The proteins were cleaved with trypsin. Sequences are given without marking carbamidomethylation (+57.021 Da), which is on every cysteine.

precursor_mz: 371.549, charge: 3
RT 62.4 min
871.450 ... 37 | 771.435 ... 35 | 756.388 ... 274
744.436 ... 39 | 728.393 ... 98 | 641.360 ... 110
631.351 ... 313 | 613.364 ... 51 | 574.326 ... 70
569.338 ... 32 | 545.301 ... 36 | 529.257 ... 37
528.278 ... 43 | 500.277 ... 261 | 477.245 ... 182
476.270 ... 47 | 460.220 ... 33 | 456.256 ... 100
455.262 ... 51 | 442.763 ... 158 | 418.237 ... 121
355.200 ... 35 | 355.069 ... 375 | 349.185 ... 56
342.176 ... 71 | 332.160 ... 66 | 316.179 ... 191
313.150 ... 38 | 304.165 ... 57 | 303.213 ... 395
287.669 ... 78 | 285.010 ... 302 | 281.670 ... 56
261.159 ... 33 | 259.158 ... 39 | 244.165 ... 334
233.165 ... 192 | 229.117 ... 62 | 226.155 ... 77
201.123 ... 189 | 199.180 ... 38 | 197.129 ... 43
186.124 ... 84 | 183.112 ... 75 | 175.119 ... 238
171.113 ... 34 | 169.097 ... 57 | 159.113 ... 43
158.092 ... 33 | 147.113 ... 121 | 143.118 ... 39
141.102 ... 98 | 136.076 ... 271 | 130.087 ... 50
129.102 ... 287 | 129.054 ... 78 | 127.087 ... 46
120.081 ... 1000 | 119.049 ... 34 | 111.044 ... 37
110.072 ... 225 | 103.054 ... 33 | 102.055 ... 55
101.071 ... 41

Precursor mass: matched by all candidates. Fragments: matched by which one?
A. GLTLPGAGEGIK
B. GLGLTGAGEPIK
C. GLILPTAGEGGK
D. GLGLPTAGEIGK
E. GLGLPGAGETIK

Candidate A. Ion matches (b and y): 8 for A, 3 for B, 3 for C, 5 for D and 2 for E.

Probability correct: 95%
Annotation: 102.055 = imm. E; 129.102 = y1-H2O; 130.087 = y1-NH3; 143.118 = a2; 147.113 = y1; 159.113 = y3^2; 171.113 = b2; 244.165 = a3; 287.669 = y6^2; 316.179 = y7^2; 574.326 = y6; 631.351 = y7; 728.393 = y8